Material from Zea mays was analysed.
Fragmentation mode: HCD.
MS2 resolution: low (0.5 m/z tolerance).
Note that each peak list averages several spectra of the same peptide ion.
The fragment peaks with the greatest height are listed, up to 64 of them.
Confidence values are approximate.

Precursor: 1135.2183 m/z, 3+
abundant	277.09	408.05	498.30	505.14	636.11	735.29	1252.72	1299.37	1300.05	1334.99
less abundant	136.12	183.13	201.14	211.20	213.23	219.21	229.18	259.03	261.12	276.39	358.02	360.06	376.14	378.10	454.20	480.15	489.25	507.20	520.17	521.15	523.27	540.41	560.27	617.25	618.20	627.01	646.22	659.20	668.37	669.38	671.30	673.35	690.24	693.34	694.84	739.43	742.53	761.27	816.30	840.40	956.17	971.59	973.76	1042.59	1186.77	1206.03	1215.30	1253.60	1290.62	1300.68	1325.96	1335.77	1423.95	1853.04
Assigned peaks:
* 498.30 = y4
* 668.37 = y6
* 739.43 = y7
* 971.59 = y9
* 1042.59 = y10
* 1252.72 = y12
* 627.01 = y12²⁺
* 1853.04 = y19
* 1299.37 = y26²⁺
* 1334.99 = y27²⁺
* 229.18 = b2
* 376.14 = b3
* 505.14 = b4
* 636.11 = b5
* 735.29 = b6
* 1290.62 = y26-H2O²⁺
* 201.14 = a2
* 840.40 = y8 or b16²⁺
* 136.12 = immonium Y
* 669.38 = y6+i
* 1253.60 = y12+i
Top candidate: DIM[Oxidation]EMVAPAGPMYQ[Deamidated]AGTLSGNPLAMTAGIHTLK (confidence 75%); alternatively DIMEM[Oxidation]VAPAGPMYQ[Deamidated]AGTLSGNPLAMTAGIHTLK (confidence 15%); alternatively DIM[Oxidation]EMVAPAGPMYQAGTLSGN[Deamidated]PLAMTAGIHTLK (confidence 10%)